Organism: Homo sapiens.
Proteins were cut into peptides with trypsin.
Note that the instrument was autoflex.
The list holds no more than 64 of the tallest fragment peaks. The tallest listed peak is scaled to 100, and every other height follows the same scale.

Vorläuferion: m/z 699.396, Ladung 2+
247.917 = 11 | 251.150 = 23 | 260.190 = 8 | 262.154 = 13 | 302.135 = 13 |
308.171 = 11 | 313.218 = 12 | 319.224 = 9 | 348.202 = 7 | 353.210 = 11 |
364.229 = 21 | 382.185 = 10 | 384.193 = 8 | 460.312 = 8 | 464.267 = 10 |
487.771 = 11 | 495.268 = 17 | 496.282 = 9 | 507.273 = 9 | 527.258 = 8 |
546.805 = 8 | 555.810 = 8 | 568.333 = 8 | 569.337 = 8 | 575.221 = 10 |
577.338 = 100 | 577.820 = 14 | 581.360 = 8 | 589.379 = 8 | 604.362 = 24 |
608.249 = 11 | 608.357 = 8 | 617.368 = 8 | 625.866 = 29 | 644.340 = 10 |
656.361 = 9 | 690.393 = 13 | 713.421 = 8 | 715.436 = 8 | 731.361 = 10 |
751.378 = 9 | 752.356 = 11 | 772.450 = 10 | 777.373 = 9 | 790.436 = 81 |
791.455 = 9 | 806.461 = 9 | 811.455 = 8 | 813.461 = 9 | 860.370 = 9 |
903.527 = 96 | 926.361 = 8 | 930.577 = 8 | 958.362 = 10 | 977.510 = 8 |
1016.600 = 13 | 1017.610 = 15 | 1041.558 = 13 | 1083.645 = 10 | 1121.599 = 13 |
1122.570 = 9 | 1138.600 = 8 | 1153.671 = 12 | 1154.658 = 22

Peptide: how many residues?
Number of residues: 12.

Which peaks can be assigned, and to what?
460.312 = y(4)+ | 604.362 = y(6)+ +SG | 790.436 = y(7)+ +W | 903.527 = y(8)+ +L | 1016.600 = y(9)+ +L | 1153.671 = y(10)+ +H | 577.338 = y(10)++ | 625.866 = y(11)++ +P | 382.185 = b(3)+ +FPH | 495.268 = b(4)+ +L | 608.357 = b(5)+ +L | 1138.600 = b(10)+ | 568.333 = y(10)-H2O++ | 690.393 = precursor-H2O++ | 251.150 = int. HL | 348.202 = int. PHL | 1017.610 = y(9)+ iso1

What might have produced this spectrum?
FPHLLWSGTVLK - 0.99

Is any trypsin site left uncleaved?
No, none.

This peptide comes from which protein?
Phosphatidylinositol 4-kinase alpha (PI4KA, P42356), residues 997 to 1008.

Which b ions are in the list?
b3, b4, b5 and b10.

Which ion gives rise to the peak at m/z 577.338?
The m/z 577.338 peak is y(10)++, meaning the last 10 residues (HLLWSGTVLK), charge 2+.